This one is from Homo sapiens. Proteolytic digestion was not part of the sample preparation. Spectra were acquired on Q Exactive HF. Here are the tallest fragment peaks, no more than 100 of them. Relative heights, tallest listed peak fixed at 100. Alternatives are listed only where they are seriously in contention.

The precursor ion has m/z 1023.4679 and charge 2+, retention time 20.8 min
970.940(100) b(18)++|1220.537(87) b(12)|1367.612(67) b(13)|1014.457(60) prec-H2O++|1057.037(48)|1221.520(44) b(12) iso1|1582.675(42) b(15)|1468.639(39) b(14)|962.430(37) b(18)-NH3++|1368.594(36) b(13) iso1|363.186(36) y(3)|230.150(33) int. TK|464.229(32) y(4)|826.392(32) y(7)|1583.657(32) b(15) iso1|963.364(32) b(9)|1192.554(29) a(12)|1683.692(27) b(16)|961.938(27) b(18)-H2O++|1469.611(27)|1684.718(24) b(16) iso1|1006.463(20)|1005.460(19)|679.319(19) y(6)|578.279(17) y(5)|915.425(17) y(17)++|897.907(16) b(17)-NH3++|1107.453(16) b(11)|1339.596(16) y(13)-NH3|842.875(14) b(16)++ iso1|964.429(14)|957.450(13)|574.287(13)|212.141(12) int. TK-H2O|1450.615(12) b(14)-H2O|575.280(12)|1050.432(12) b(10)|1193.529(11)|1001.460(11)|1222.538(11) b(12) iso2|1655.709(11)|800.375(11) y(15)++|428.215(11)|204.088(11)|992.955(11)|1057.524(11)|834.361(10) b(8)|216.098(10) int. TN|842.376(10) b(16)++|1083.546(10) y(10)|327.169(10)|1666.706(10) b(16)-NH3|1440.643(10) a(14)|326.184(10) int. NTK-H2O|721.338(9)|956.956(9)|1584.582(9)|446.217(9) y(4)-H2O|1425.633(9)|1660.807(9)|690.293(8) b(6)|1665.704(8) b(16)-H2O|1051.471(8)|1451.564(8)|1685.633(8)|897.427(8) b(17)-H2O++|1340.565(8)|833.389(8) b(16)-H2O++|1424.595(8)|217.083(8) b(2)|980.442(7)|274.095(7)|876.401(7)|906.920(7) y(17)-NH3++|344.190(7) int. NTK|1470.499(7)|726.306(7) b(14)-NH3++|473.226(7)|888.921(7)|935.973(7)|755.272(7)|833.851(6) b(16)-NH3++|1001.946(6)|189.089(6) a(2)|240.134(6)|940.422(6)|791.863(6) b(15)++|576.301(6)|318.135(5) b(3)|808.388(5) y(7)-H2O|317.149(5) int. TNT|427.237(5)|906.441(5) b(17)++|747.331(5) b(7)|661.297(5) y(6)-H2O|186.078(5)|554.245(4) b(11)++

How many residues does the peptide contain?
It has 19 residues.

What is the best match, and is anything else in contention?
#1 SETESRGSESGIFTNTKES	99%